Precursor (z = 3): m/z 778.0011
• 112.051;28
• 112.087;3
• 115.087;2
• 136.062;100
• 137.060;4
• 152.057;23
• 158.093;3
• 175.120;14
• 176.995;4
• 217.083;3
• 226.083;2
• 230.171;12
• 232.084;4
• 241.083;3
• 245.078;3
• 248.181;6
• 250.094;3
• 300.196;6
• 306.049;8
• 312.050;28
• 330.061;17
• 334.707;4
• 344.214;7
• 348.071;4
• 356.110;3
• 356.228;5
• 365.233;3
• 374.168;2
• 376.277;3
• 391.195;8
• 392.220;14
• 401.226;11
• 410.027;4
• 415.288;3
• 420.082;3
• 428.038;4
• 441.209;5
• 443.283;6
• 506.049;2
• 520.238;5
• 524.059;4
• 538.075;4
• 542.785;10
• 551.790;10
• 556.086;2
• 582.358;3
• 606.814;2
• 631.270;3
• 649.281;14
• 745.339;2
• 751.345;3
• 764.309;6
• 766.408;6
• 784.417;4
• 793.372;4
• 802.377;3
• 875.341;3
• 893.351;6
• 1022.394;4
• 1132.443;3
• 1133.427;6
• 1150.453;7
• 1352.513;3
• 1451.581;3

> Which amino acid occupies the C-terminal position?
Arginine (R)

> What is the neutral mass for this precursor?
2330.981 Da, calculated as (m/z − 1.00728) × 3.

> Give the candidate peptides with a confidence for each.
[+229.1629]-NVRS[+79.9663]DVSDQEEDEESER
Assignment confidence: 99%

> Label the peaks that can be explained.
175.120 [y1]; 391.195 [y3]; 520.238 [y4]; 649.281 [y5]; 764.309 [y6]; 893.351 [y7]; 1022.394 [y8]; 1150.453 [y9]; 1352.513 [y11]; 1451.581 [y12]; 344.214 [b1]; 443.283 [b2]; 300.196 [b3^2]; 441.209 [b5^2]; 158.093 [y1-NH3]; 374.168 [y3-NH3]; 631.270 [y5-H2O]; 875.341 [y7-H2O]; 1132.443 [y9-H2O]; 1133.427 [y9-NH3]; 582.358 [b3-NH3]; 334.707 [b4-H3PO4^2]; 392.220 [b5-H3PO4^2]; 542.785 [b8-H3PO4^2]; 606.814 [b9-H3PO4^2]; 793.372 [b12-H3PO4^2]; 415.288 [a2]; 745.339 [p-H3PO4^3]; 112.087 [Imm-R-NH3]; 230.171 [cleaved tag]

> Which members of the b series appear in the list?
b1, b2, b3 and b5.

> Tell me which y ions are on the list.
y1, y3, y4, y5, y6, y7, y8, y9, y11 and y12.

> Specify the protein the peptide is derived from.
Pericentriolar material 1 protein (Pcm1, Q9R0L6), residues 1763 to 1779.

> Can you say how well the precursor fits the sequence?
m/z (calc) = 777.9974; error = +4.8 ppm.